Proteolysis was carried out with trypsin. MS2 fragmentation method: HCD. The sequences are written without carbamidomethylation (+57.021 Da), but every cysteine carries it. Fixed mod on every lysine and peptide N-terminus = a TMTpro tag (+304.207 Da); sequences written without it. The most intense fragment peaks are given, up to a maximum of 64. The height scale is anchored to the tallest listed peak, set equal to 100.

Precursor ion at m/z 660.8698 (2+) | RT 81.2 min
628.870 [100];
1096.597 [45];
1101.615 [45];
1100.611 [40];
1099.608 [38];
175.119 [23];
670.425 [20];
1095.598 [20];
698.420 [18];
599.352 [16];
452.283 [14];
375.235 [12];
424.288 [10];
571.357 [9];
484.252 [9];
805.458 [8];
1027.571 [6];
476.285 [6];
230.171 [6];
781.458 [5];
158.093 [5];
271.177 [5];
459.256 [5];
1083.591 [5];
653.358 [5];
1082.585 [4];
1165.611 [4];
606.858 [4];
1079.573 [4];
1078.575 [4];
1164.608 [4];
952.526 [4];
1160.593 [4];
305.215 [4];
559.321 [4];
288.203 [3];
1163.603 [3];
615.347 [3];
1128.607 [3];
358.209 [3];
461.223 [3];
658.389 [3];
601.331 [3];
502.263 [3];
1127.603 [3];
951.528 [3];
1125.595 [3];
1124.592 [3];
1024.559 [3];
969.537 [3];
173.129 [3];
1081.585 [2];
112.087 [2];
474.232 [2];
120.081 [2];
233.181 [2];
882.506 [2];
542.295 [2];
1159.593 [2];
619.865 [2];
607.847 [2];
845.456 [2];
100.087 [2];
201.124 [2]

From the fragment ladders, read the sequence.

The precursor appears at m/z 660.8698 with charge 2+; its neutral mass is 1319.725 Da.

y series, read from the C-terminus, starting from water plus a proton (19.018):
y1 175.119: +156.101 = R
y2 288.203: +113.084 = L/I
y3 375.235: +87.032 = S
y4 476.285: +101.050 = T
How far from the last y ion to MH+? 844.45 = a stretch of undetermined residues

Reading from the N-terminal end, the b series starts at a proton (1.007):
b1 452.283: +451.276 = F with the terminal +304.21
b2 599.352: +147.069 = F
b3 698.420: +99.068 = V
b4 845.456: +147.036 = M(+15.99)

So the match is FFVM(ox)TSLR, and its mass works out to 1319.723 Da. The steps do not tell L from I, so the letters chosen there are not shown by the ladders.

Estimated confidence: secure, 99%
What each peak is: y1 at 175.119 | y2 at 288.203 | y3 at 375.235 | y4 at 476.285 | b1 at 452.283 | b2 at 599.352 | b3 at 698.420 | b4 at 845.456 | y1-NH3 at 158.093 | y2-NH3 at 271.177 | y3-NH3 at 358.209 | y4-NH3 at 459.256 | y5-CH4SO at 559.321 | y6-CH4SO at 658.389 | y7-CH4SO at 805.458 | b4-CH4SO at 781.458 | b5-CH4SO at 882.506 | b6-CH4SO at 969.537 | b7-H2O at 1128.607 | a1 at 424.288 | a2 at 571.357 | a3 at 670.425 | p-CH4SO++ at 628.870 | immonium R-NH3 at 112.087 | immonium F at 120.081 | whole tag at 305.215